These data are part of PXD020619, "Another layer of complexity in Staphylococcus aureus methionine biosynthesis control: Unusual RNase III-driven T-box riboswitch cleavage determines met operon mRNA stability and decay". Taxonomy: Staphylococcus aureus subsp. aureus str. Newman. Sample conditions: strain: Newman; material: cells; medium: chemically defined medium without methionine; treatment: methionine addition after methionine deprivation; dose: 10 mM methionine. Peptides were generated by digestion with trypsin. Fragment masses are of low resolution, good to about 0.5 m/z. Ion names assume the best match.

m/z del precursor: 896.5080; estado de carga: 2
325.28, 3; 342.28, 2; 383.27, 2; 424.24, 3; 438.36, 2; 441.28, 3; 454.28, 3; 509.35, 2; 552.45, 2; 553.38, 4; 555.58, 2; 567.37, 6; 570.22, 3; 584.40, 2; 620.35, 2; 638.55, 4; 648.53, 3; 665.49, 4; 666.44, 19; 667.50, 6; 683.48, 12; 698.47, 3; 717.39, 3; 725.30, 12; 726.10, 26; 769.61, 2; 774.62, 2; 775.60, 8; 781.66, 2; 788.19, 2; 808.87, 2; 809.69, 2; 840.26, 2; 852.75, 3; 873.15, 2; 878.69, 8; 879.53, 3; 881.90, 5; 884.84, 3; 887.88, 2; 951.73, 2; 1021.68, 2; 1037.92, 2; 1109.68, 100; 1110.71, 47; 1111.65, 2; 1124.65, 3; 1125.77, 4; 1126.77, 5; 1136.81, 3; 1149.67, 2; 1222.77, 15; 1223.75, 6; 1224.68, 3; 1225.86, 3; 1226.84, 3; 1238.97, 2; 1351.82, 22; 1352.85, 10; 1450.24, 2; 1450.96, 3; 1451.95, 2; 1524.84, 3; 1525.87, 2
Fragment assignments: 325.28 -> b4-NH3; 342.28 -> b4; 424.24 -> b5-NH3; 438.36 -> y4; 441.28 -> b5; 552.45 -> b6-H2O; 553.38 -> b6-NH3; 570.22 -> b6; 665.49 -> b7-H2O; 666.44 -> b7-NH3; 667.50 -> b7-NH3 M+1; 683.48 -> b7; 698.47 -> y6; 726.10 -> y13++; 769.61 -> y7; 1109.68 -> y10; 1110.71 -> y10 M+1; 1222.77 -> y11; 1351.82 -> y12; 1352.85 -> y12 M+1; 1450.96 -> y13; 1451.95 -> y13 M+1; 1524.84 -> b15; 1525.87 -> b15 M+1
First choice: AVGNVEIPQDAFLAVLK[+8.0142]
Posterior probability: 0.99
Theoretical neutral mass: 1791.0022 Da | Precursor error: -0.4 ppm | Bond coverage: 8 of 16